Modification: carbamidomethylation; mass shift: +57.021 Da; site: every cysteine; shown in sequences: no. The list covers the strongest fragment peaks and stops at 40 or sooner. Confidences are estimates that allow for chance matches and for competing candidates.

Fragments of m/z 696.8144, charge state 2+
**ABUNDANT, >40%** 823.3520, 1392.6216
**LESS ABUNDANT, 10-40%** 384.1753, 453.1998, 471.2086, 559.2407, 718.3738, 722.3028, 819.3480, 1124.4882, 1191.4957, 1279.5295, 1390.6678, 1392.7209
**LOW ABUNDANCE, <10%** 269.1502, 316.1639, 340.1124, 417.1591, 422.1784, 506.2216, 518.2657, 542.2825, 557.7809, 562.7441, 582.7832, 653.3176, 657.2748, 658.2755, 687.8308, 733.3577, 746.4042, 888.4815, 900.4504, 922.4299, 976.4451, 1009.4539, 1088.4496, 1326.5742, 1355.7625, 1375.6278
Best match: [Delta:H(2)C(2)]-LEDSVTYHCSR
Conf.: likely
Precursor neutral mass: 1391.614 Da
Matched peaks:
  422.1784 y3
  559.2407 y4
  722.3028 y5
  823.3520 y6
  922.4299 y7
  1009.4539 y8
  1124.4882 y9
  562.7441 y9 2+
  269.1502 b2
  384.1753 b3
  471.2086 b4
  453.1998 b4-H2O
  653.3176 b6-H2O
  1392.6216 prec

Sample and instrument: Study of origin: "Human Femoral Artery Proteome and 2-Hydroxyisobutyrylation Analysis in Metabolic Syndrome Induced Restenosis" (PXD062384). Source species: Homo sapiens. The sample was digested using trypsin. Data were collected on timsTOF Pro. Processing: isotope clusters collapsed and converted to charge 1; other peaks left as measured.